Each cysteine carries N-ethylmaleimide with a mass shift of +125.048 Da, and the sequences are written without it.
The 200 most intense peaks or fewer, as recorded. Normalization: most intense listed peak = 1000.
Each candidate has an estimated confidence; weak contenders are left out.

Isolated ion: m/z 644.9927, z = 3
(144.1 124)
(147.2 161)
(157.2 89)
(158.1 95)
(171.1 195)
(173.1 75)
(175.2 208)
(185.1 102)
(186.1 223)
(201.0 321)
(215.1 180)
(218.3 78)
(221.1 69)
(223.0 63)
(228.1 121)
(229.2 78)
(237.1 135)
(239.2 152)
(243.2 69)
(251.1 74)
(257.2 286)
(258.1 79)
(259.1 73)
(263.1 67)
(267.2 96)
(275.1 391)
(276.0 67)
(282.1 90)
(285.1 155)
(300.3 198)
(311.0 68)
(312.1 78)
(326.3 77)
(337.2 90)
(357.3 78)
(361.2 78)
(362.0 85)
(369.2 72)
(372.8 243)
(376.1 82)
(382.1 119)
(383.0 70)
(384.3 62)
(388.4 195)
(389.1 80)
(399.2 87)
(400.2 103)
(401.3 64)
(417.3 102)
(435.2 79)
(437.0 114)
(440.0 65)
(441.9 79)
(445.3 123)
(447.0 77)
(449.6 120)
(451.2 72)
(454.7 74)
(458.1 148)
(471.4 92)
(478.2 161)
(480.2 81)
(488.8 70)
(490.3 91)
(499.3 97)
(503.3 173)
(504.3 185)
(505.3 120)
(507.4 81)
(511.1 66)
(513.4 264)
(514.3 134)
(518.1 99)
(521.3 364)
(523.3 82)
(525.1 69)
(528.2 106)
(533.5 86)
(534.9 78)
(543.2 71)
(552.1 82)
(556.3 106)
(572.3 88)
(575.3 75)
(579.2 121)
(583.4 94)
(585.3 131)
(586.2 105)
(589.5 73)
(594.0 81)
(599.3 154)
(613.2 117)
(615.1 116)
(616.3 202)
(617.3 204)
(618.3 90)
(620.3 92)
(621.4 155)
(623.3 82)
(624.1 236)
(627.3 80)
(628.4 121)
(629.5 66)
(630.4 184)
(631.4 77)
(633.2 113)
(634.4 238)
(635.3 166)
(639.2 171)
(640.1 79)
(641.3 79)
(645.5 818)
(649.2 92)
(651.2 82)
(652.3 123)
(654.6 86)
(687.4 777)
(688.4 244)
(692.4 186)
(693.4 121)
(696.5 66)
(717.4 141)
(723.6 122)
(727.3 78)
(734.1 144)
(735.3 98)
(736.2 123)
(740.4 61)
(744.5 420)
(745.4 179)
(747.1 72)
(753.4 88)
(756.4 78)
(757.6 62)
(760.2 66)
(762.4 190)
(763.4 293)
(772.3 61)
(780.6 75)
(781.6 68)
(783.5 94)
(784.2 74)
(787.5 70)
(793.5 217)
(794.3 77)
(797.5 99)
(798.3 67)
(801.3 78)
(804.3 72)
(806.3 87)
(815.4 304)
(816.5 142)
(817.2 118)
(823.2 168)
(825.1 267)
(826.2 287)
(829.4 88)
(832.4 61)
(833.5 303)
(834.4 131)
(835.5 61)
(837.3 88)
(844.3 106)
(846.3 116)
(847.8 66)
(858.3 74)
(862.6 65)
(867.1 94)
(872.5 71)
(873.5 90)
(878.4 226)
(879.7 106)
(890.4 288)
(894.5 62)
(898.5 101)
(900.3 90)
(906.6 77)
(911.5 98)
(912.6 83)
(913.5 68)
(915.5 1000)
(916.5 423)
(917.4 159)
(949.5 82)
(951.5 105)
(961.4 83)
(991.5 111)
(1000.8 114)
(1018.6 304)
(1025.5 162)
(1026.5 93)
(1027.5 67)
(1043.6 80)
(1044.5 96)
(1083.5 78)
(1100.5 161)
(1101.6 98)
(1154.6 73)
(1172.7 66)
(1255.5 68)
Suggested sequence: [+42.0106]-EIVHIQAGQCGNQIGAK (35%) or [+42.0106]-EIVHLQAGQCGNQIGAK (35%)
I/L variants: identical fragment masses.
Measured neutral mass: 1931.956 Da
Labelled peaks for the first candidate:
y1	147.2
y2	218.3
y3	275.1
y4	388.4
y6	630.4
y7	687.4
y8	915.5
y9	1043.6
y10	1100.5
y15 2+	825.1
b2	285.1
b3	384.3
b4	521.3
b5	634.4
b6	762.4
b7	833.5
b9	1018.6
b11 2+	652.3
y5-NH3	499.3
b2-H2O	267.2
b4-H2O	503.3
b6-H2O	744.5
b7-H2O	815.4
a1	144.1
a2 or y3-H2O	257.2
y6 M+1	631.4
y7 M+1	688.4
b7-H2O M+1	816.5
b7 M+1	834.4
y8 M+1	916.5
y10 M+1	1101.6

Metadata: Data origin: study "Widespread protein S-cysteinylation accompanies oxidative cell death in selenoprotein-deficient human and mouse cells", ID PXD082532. Species listed for the study: Homo sapiens and Mus musculus. The enzyme used for digestion was trypsin. Spectra were recorded on Orbitrap Fusion Lumos using HCD fragmentation. Fragments were measured at unit resolution, so match them within 0.5 m/z.